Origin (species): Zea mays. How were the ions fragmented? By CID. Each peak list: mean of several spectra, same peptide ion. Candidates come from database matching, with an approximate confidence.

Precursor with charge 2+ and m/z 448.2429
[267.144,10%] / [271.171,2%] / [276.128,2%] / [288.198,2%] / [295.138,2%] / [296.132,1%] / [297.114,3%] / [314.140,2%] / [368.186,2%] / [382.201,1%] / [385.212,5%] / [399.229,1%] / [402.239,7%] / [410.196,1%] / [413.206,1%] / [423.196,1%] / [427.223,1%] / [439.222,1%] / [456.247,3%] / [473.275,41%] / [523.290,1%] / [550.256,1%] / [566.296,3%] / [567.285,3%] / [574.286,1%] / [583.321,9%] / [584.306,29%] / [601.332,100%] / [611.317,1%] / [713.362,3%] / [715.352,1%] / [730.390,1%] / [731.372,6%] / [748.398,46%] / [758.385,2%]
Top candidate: FFQANLR [99%]
Matched intensity: 87%; Bond coverage: 5 of 6; Residues the ladder does not order: L6-R7
Peak identities:
[267.144,10%] <a2> / [271.171,2%] <y2-17> / [276.128,2%] <internal-FQ> / [288.198,2%] <y2> / [295.138,2%] <b2> / [296.132,1%] <unknown> / [297.114,3%] <unknown> / [314.140,2%] <internal-QAN> / [368.186,2%] <unknown> / [382.201,1%] <unknown> / [385.212,5%] <y3-17> / [399.229,1%] <unknown> / [402.239,7%] <y3> / [410.196,1%] <unknown> / [413.206,1%] <unknown> / [423.196,1%] <b3> / [427.223,1%] <internal-QANL> / [439.222,1%] <unknown> / [456.247,3%] <y4-17> / [473.275,41%] <y4> / [523.290,1%] <unknown> / [550.256,1%] <unknown> / [566.296,3%] <unknown> / [567.285,3%] <unknown> / [574.286,1%] <unknown> / [583.321,9%] <unknown> / [584.306,29%] <y5-17> / [601.332,100%] <y5> / [611.317,1%] <unknown> / [713.362,3%] <unknown> / [715.352,1%] <unknown> / [730.390,1%] <unknown> / [731.372,6%] <y6-17> / [748.398,46%] <y6> / [758.385,2%] <unknown>